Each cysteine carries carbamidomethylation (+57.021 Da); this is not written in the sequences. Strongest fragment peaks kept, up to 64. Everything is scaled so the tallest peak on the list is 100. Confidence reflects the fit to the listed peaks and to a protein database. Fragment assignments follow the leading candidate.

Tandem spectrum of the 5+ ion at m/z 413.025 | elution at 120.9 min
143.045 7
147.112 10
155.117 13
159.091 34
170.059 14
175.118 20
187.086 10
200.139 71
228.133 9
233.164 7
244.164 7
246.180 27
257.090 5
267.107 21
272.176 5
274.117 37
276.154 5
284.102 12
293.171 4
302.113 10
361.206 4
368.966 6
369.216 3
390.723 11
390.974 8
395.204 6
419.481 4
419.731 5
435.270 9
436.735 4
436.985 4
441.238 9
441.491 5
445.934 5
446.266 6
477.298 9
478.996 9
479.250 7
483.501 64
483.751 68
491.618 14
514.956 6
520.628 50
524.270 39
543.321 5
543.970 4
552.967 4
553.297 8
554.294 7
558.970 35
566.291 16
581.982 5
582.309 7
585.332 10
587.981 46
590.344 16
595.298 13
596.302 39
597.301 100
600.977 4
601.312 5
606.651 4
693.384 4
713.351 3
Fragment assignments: W immonium 159.091; y1 175.118; a2 272.176; y5 2+ 293.171; y11 3+ 445.934; y11 3+ isotope 446.266; y8 2+ 477.298; y12 3+ 491.618; y13 3+ 520.628; y14 3+ 558.970; y5 585.332; y15 3+ 587.981; y10 2+ 590.344
Possible peptides:
  LWSN[+0.9840]SHRPELVRPALER, probability 0.98
Calculated mass: 2060.0916 Da
Matched intensity: 25%
Species: Homo sapiens
Precursor neutral mass: 2060.089 Da
Order taken from the database: L1-W2, P8-E9, L10-R12, P13-E16

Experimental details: The specimen is from Homo sapiens. Sample conditions: material: glioblastoma cell line cells. For these spectra the fragmentation method was HCD.